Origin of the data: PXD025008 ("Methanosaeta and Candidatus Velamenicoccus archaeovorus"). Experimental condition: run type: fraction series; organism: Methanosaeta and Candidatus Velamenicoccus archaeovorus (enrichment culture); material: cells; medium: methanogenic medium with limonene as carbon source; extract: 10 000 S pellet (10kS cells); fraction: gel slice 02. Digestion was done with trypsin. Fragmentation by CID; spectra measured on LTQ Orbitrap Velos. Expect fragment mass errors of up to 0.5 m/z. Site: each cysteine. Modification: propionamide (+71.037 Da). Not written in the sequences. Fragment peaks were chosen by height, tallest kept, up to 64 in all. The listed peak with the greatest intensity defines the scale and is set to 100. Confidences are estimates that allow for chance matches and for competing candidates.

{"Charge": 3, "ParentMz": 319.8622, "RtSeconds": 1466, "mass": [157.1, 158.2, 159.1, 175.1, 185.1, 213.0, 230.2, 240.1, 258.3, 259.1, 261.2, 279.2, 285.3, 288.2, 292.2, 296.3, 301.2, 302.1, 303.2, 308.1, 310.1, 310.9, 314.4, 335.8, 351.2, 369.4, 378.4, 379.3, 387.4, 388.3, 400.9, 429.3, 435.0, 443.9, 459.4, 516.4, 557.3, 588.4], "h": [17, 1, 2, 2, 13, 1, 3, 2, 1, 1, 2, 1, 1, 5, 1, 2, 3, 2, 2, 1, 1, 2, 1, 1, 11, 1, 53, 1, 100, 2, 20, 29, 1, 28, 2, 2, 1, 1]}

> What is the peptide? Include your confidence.
ALEKDLIR 99%

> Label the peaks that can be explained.
387.4 is y6^2+; 378.4 is y6-H2O^2+; 443.9 is y7^2+; 157.1 is a2 or y1-H2O; 185.1 is b2; 288.2 is y2